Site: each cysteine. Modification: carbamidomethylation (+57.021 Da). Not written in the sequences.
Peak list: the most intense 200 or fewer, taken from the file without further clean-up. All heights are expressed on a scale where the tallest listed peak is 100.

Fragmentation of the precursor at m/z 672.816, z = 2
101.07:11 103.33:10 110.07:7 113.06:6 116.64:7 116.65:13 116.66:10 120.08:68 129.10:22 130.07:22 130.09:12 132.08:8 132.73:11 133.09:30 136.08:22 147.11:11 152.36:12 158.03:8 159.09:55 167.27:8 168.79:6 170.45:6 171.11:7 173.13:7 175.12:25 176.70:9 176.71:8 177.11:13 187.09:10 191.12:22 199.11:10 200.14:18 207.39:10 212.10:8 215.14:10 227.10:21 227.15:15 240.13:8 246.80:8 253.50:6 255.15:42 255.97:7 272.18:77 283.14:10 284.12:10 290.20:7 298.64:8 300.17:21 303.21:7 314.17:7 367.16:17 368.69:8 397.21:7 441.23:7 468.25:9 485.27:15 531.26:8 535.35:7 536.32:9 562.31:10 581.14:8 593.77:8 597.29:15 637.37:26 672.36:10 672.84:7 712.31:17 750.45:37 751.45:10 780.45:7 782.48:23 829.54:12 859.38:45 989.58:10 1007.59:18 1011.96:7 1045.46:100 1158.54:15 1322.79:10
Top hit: WLWFDEASYK (prob. 99%)
Mods: none
Calculated mass: 1343.6186 Da
Backbone bonds with an ion: 8 of 9
Species: Stylophora pistillata
Precursor neutral mass: 1343.617 Da
Assignments: 1045.46: y8, 272.18: a2, 120.08: immonium F, 159.09: immonium W, 859.38: y7, 129.10: y1-H2O, 136.08: immonium Y, 300.17: b2, 712.31: y6, 1158.54: y9, 597.29: y5, 130.09: y1-NH3, 147.11: y1, 468.25: y4, 397.21: y3

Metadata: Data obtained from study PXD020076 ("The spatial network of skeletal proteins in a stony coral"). In terms of species, the sample is from Stylophora pistillata. Sample conditions: material: skeleton (cleaned skeletal powder); treatment: BS3 cross-linking; extract: EDTA-soluble skeletal organic matrix. Digest: trypsin. The mass spectrometer was Q Exactive HF.